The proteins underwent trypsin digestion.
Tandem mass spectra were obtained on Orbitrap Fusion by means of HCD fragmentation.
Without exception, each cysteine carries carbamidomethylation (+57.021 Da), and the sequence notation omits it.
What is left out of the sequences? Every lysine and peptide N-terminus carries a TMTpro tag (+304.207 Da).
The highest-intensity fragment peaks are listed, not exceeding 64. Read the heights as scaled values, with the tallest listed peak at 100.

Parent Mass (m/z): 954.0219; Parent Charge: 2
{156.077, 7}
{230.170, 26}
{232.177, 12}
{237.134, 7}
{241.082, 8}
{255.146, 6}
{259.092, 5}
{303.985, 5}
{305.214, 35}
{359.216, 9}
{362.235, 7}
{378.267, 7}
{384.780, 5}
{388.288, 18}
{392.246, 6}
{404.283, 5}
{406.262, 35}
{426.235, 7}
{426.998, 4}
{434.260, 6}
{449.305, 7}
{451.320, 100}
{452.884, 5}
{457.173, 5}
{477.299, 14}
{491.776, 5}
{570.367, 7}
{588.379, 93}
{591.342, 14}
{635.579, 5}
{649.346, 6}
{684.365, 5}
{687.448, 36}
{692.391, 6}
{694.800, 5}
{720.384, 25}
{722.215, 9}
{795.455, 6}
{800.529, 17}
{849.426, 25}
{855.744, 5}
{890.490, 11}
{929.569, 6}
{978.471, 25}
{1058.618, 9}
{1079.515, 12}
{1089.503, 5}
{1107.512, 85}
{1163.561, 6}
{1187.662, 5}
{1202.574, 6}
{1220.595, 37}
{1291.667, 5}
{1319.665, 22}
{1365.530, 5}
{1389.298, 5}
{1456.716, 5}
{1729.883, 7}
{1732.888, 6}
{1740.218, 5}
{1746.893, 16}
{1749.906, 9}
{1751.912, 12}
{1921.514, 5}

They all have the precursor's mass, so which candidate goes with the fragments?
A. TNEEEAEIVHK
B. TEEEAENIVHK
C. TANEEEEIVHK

The answer is C. b and y ions that find a matching peak: 12 for A, 9 for B and 17 for C.

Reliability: 99%
Peaks accounted for: 451.320 y1 +K, 588.379 y2 +H, 687.448 y3 +V, 800.529 y4 +I, 929.569 y5 +E, 1058.618 y6 +E, 1187.662 y7 +E, 406.262 b1 +T, 477.299 b2 +A, 591.342 b3 +N, 720.384 b4 +E, 849.426 b5 +E, 978.471 b6 +E, 1107.512 b7 +E, 1220.595 b8 +I, 1319.665 b9 +V, 1456.716 b10 +H, 570.367 y2-H2O, 1089.503 b7-H2O, 378.267 a1, 449.305 a2, 692.391 a4, 1079.515 a7, 1291.667 a9, 237.134 int. VH, 241.082 int. EE-H2O, 259.092 int. EE, 305.214 intact tag